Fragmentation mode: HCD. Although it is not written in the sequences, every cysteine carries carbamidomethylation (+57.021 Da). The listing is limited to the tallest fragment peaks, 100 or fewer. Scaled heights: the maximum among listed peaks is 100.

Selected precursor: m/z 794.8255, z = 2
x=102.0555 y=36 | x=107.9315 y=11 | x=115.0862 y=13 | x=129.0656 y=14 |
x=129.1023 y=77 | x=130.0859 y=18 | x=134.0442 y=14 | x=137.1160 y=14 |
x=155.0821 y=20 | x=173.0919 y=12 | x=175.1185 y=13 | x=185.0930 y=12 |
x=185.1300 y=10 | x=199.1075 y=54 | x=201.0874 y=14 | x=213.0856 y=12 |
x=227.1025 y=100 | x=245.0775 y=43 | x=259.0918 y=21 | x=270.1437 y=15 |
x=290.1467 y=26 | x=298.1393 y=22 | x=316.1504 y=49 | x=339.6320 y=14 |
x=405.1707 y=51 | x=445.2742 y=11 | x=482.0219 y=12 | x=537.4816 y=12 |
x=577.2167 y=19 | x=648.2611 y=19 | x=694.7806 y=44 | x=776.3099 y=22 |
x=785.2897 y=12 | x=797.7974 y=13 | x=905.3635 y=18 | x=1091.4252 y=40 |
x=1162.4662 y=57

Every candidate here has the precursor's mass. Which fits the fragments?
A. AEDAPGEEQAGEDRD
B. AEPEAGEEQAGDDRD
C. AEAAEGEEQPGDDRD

B

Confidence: 99%
Fragment matches: [(102.0555, "immonium E"), (134.0442, "y1"), (173.0919, "a2"), (201.0874, "b2"), (270.1437, "a3"), (290.1467, "y2"), (298.1393, "b3"), (405.1707, "y3"), (577.2167, "y5"), (648.2611, "y6"), (694.7806, "y13^2+"), (776.3099, "y7"), (905.3635, "y8"), (1091.4252, "y10"), (1162.4662, "y11")]